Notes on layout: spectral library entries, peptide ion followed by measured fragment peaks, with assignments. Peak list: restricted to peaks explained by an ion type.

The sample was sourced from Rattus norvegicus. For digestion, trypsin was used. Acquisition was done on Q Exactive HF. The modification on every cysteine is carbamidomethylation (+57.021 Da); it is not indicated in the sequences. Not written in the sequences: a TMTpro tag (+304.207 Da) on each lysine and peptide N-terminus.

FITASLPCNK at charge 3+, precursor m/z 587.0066
230.10: 143 [internal PC-CO]
258.09: 148 [internal PC]
275.08: 19 [internal CN]
305.21: 117 [whole tag]
372.13: 30 [internal PCN]
424.29: 56 [a1]
451.32: 220 [y1]
452.28: 349 [b1]
537.37: 40 [a2]
548.34: 37 [y2-NH3]
565.36: 860 [b2]
648.40: 235 [b3-H2O]
666.41: 327 [b3]
708.37: 90 [y3-NH3]
709.46: 35 [a4]
719.44: 114 [b4-H2O]
725.39: 495 [y3]
737.45: 305 [b4]
796.49: 77 [a5]
805.42: 75 [y4-NH3]
806.47: 636 [b5-H2O]
822.44: 999 [y4]
824.48: 524 [b5]
909.57: 43 [a6]
919.56: 115 [b6-H2O]
937.57: 50 [b6]
Probability correct: 99%